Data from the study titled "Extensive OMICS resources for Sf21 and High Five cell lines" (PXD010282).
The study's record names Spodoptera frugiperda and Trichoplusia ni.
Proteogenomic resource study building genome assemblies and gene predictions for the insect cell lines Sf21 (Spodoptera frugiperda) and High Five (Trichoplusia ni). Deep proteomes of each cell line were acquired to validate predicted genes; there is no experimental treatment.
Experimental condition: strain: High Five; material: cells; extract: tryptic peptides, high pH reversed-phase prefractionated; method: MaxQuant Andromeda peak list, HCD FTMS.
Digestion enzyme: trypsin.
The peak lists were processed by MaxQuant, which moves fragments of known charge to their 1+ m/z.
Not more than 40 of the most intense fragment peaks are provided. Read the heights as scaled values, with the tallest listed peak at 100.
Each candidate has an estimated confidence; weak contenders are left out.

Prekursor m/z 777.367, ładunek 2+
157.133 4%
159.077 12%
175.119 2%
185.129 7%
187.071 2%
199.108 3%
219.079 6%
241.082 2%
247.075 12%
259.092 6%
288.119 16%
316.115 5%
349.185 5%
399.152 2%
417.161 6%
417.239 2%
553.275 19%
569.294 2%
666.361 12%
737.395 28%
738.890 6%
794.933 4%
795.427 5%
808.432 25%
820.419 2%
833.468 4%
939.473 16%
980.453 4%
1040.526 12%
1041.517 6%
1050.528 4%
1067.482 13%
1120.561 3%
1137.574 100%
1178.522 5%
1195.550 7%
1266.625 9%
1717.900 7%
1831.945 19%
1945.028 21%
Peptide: TGEEPTMAAIGFSSR (confidence 0.99)
Mods: none
Calculated mass: 1552.7192 Da
Matched intensity: 70%
Backbone bonds with an ion: 11 of 14
Protein match: Fatty-acid amide hydrolase 2 isoform X1 (LOC113503701, A0A7E5WLE5)
Neutral mass: 1552.719 Da
Stretches of unproven order: T1-G2, G11-F12
Assigned peaks: y1 at 175.119, y3 at 349.185, y5 at 553.275, y6 at 666.361, y7 at 737.395, y8 at 808.432, y9 at 939.473, y10 at 1040.526, y11 at 1137.574, y11²⁺ at 569.294, y12 at 1266.625, b2 at 159.077, b3 at 288.119, b4 at 417.161, y11-NH3 at 1120.561, b4-H2O at 399.152, int. AI-CO at 157.133, int. AI at 185.129, int. GE at 187.071, int. PT at 199.108, int. EE-H2O at 241.082, int. EE at 259.092, int. GEE at 316.115